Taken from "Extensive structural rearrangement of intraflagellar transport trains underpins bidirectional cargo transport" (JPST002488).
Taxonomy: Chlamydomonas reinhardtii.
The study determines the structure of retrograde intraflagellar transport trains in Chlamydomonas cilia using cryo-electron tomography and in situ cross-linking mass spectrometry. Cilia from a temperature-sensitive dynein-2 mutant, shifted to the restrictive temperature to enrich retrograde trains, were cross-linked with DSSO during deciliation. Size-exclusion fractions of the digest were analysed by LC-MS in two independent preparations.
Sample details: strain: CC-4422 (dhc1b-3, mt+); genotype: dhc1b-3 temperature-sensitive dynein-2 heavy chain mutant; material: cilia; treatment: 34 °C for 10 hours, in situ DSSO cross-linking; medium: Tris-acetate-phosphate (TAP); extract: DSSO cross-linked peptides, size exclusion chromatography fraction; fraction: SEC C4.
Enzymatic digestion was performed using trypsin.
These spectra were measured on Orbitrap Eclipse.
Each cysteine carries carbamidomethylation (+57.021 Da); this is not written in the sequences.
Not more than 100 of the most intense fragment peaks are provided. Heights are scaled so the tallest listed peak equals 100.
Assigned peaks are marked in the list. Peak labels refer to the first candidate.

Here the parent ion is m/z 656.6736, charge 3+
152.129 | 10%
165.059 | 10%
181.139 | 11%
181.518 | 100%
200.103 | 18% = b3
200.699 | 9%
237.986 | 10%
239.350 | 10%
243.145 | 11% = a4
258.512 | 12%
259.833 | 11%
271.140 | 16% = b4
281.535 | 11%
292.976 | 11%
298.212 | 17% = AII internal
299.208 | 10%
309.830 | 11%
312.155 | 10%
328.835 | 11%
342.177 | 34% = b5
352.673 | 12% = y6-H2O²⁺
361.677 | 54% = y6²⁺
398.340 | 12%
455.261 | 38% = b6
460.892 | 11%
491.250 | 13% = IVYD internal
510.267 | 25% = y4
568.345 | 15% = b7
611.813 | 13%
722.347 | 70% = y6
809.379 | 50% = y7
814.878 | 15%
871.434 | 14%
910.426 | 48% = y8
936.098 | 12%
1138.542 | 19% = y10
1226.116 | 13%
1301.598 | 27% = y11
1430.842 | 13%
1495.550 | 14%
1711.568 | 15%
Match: GAAAAIIVYDITSPDSFTR
Probability correct: 99%
Modifications: none | Elemental formula: C88H138N22O29 | Mass error: -0.5 ppm | Intensity explained: 55% | Backbone bonds with an ion: 11 of 18 | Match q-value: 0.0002 | Protein's organism: Chlamydomonas reinhardtii | Residues whose order the peaks leave open: G1-A3, D10-I11, P14-D15, S16-R19